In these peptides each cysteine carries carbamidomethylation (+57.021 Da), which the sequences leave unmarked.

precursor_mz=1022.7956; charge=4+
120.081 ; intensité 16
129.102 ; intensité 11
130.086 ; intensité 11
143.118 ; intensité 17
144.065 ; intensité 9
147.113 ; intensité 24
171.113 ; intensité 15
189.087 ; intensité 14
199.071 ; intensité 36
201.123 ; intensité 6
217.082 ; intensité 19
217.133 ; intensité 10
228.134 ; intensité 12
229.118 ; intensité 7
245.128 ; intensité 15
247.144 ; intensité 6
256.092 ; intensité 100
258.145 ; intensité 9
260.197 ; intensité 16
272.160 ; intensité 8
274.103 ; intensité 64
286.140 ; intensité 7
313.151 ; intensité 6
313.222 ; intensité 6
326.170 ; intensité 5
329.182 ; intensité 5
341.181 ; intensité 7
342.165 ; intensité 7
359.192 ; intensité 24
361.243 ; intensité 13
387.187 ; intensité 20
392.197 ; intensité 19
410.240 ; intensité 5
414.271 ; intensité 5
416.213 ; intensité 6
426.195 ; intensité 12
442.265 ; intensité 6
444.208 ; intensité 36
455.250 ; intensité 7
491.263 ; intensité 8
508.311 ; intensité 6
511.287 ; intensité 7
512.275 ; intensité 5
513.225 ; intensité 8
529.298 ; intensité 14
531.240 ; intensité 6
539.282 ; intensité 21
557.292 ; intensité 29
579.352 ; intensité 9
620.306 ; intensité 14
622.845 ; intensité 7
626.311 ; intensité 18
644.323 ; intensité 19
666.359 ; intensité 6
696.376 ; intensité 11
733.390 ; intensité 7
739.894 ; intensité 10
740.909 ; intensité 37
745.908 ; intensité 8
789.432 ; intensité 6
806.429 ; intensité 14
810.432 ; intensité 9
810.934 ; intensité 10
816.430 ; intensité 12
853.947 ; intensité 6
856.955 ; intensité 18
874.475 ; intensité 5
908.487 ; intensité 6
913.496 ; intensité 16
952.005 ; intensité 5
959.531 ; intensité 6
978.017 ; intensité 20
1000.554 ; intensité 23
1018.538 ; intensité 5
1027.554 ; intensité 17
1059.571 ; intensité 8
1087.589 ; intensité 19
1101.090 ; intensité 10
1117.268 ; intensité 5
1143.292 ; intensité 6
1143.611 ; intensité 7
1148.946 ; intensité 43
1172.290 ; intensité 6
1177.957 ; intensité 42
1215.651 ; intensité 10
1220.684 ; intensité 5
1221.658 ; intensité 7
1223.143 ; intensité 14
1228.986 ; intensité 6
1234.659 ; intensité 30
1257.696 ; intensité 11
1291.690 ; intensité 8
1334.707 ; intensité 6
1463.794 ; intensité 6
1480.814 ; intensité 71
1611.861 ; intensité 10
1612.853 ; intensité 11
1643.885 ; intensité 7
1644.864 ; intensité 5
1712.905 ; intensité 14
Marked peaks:
- 147.113: y1 +K
- 260.197: y2 +L
- 361.243: y3 +T
- 508.311: y4 +F
- 579.352: y5 +A
- 1480.814: y13
- 740.909: y13^2
- 1611.861: y14 +M
- 806.429: y14^2
- 1712.905: y15 +T
- 856.955: y15^2
- 913.496: y16^2 +L
- 978.017: y17^2 +E
- 1027.554: y18^2 +V
- 1101.090: y19^2 +F
- 1223.143: y21^2 +PF
- 1148.946: y30^3
- 1177.957: y31^3 +S
- 1215.651: y32^3 +L
- 1234.659: y33^3 +G
- 217.082: b2 +DT
- 274.103: b3 +G
- 387.187: b4 +L
- 444.208: b5 +G
- 557.292: b6 +L
- 644.323: b7 +S
- 1643.885: b16
- 129.102: y1-18
- 130.086: y1-17
- 1463.794: y13-17
- 199.071: b2-18
- 256.092: b3-18
- 426.195: b5-18
- 539.282: b6-18
- 626.311: b7-18
- 189.087: a2
- 359.192: a4
- 416.213: a5
- 529.298: a6
- 1018.538: p-17^4
- 143.118: internal GL-28
- 171.113: internal GL
- 201.123: internal LS
- 217.133: internal PF-28
- 228.134: internal GLG
- 229.118: internal VE
- 245.128: internal PF
- 247.144: internal VF
- 258.145: internal GLS
- 272.160: internal TGL
- 286.140: internal SPT
- 329.182: internal TGLG
- 392.197: internal PFF
- 491.263: internal PFFV
- 620.306: internal PFFVE
- 733.390: internal PFFVEL
- 120.081: Imm-F
- 1612.853: y14 isotope
Putative IDs:
* DTGLGLSPTASLRVFQPFFVELTMPYSVIRGEAFTLK | 99%
Modified residues: none | Elemental formula: C190H295N45O53S | Error: +1.0 ppm | Explained intensity: 77% | Protein: Alpha-2-macroglobulin (A2M, Q7SIH1) | Taxon: Bos taurus | Neutral mass: 4087.153 Da

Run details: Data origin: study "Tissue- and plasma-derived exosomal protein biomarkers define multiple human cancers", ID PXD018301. Organisms in this study: Homo sapiens and Mus musculus. The sample: strain: 4T1 (breast cancer cell line); material: exosomes from cell culture supernatant; extract: sequential ultracentrifugation, tryptic digest. Digestion enzyme: trypsin. The data were collected using HCD fragmentation.